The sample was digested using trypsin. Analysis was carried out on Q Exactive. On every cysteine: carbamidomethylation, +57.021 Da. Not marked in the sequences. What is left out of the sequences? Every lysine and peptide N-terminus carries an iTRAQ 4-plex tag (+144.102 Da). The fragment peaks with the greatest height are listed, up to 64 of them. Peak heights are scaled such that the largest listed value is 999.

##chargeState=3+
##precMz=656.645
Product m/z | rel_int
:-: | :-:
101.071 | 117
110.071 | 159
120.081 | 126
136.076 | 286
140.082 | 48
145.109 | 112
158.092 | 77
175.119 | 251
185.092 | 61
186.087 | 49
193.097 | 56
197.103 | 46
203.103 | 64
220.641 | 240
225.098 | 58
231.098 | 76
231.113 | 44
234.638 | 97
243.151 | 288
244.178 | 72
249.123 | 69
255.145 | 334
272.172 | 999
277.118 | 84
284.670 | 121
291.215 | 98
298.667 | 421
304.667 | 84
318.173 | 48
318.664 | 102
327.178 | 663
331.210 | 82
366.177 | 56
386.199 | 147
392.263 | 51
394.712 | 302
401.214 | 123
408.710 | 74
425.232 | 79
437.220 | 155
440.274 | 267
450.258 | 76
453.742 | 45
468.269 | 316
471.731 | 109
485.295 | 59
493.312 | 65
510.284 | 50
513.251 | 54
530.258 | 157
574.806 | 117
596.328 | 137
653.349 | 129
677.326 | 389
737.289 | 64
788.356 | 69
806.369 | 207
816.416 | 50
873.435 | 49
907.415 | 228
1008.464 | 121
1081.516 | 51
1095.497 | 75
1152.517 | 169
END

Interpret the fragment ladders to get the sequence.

The neutral mass calculated from the precursor m/z 656.645 and charge 3+ is 1966.913 Da.

y series, read from the C-terminus, beginning at water plus a proton (19.018):
y1 175.119: +156.101 = R
y2 272.172: +97.053 = P
y3 401.214: +129.042 = E
y4 530.258: +129.044 = E
y5 677.326: +147.068 = F
y6 806.369: +129.043 = E
y7 907.415: +101.046 = T
y8 1008.464: +101.049 = T
y9 1095.497: +87.033 = S
y10 1152.517: +57.020 = G
The gap from the last y ion to the whole peptide (MH+) is 815.40, which corresponds to a gap of unknown composition

b ions in order from the N-terminus, measured from a proton (1.007):
b1 244.178: +243.171 = V with the terminal +144.10
b2 331.210: +87.032 = S
b3 468.269: +137.059 = H
b4 596.328: +128.059 = Q
b5 653.349: +57.021 = G
b6 816.416: +163.067 = Y
b7 873.435: +57.019 = G

Matched to VSHQGYGSTTEFEEPR, 1966.914 Da calc.

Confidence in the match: secure
Peak assignments: {"imm. Q": 101.07, "imm. H": 110.07, "imm. F": 120.08, "imm. Y": 136.08, "intact tag": 145.11, "y1-NH3": 158.09, "y1": 175.12, "internal-TT-H2O": 185.09, "internal-QG": 186.09, "internal-SH-CO": 197.10, "internal-TT": 203.10, "internal-SH": 225.10, "internal-TE": 231.10, "b3(2+)": 234.64, "b1": 244.18, "internal-EF-CO": 249.12, "y2-NH3": 255.15, "y2": 272.17, "internal-EF": 277.12, "b4(2+)": 298.67, "b5-H2O(2+)": 318.17, "b5-NH3(2+)": 318.66, "b5(2+)": 327.18, "b2": 331.21, "y3": 401.21, "b6(2+)": 408.71, "b7(2+)": 437.22, "a3": 440.27, "b3-H2O": 450.26, "b3": 468.27, "b8-H2O(2+)": 471.73, "y4": 530.26, "b4": 596.33, "b5": 653.35, "y5": 677.33, "y6-H2O": 788.36, "y6": 806.37, "b6": 816.42, "b7": 873.44, "y7": 907.42, "y8": 1008.46, "y9": 1095.50, "y10": 1152.52}